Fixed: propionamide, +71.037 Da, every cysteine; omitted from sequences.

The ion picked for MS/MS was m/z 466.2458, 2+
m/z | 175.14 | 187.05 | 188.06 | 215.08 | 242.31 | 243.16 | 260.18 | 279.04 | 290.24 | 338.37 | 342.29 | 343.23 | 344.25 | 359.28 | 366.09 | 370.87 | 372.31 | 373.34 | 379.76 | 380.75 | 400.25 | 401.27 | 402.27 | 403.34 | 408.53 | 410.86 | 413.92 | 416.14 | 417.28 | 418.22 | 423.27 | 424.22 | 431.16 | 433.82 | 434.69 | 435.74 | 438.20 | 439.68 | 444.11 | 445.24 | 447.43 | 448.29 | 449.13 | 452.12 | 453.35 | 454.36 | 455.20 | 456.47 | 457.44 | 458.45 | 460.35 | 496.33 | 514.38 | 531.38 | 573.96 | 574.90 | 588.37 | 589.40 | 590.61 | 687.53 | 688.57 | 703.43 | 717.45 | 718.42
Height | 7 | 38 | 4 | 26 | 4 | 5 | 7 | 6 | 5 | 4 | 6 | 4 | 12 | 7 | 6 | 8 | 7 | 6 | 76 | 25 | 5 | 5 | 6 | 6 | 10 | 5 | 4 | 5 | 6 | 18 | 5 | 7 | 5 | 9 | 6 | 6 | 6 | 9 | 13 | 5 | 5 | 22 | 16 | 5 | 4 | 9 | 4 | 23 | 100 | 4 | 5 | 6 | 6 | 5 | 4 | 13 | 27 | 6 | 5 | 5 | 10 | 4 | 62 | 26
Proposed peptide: TLEGIQDR 0.99
Chemical formula: C38H66N12O15 | Monoisotopic mass: 930.4771 Da | Precursor error: -0.0 ppm | Explained intensity: 44% | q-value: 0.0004 | From protein: Acyl carrier protein, mitochondrial (NDUFAB1, O14561) | Protein's organism: Homo sapiens | Precursor neutral mass: 930.477 Da | Peptide ends: one end was not made by the enzyme | Order not shown by the fragments: T1-L2
Identified fragments:
457.44 precursor-H2O++
717.45 y6+
187.05 a2+
588.37 y5+
718.42 y6+ M+1
215.08 b2+
418.22 y3+
344.25 b3+
175.14 y1+
589.40 y5+ M+1
496.33 b5-H2O+
290.24 y2+
531.38 y4+
400.25 y3-H2O+

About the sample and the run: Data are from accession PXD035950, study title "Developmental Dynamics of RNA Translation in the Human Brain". Sample source (organism): Homo sapiens. Experimental condition: material: neurons. The digestion used trypsin. Spectra were acquired by CID fragmentation; the instrument was LTQ Orbitrap Velos. Fragments were measured at unit resolution, so match them within 0.5 m/z.